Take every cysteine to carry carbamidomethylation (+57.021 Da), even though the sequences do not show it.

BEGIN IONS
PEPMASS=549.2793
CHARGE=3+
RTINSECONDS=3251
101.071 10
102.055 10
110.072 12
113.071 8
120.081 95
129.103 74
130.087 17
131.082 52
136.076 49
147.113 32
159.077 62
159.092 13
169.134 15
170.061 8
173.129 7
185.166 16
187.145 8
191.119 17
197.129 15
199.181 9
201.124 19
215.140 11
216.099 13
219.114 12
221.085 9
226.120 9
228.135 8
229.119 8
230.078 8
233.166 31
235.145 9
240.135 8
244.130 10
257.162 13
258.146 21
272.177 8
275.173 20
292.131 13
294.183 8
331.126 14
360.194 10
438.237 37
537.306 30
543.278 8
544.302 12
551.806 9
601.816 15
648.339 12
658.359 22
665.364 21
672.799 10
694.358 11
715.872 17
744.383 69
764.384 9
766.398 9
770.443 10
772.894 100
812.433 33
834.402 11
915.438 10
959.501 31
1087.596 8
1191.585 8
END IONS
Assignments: 147.11 is y1 +K, 275.17 is y2 +Q, 438.24 is y3 +Y, 537.31 is y4 +V, 665.36 is y5 +Q, 812.43 is y6 +F, 959.50 is y7 +F, 1087.60 is y8 +K, 544.30 is y8(2+), 601.82 is y9(2+) +D, 658.36 is y10(2+) +L, 715.87 is y11(2+) +D, 744.38 is y12(2+) +G, 772.89 is y13(2+) +G, 159.08 is b2 +TG, 216.10 is b3 +G, 331.13 is b4 +D, 834.40 is b8, 129.10 is y1-H2O, 130.09 is y1-NH3, 257.16 is y2-H2O, 258.15 is y2-NH3, 648.34 is y5-NH3, 764.38 is y13-NH3(2+), 131.08 is a2, 543.28 is p-H2O(3+), 201.12 is int DL-CO, 228.14 is int QV, 229.12 is int DL, 230.08 is int GGD, 244.13 is int DK, 292.13 is int YQ, 101.07 is immonium Q, 120.08 is immonium F, 136.08 is immonium Y
Putative IDs: {"TGGDLDKFFQVYQK": "99%"}
Modified residues: none
Calculated mass: 1644.8148 Da
Observed mass: 1644.816 Da

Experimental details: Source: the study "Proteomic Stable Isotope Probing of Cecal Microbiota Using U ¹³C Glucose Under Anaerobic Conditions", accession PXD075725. Sample conditions: organism: mouse cecal microbiota; treatment: 100% U-13C glucose labelling; medium: deoxygenated M9 medium with 0.3 g/L sodium thioglycolate; setting: anaerobic incubation. The sample was digested using trypsin. Mass spectrometer Orbitrap Fusion Lumos, fragmentation HCD.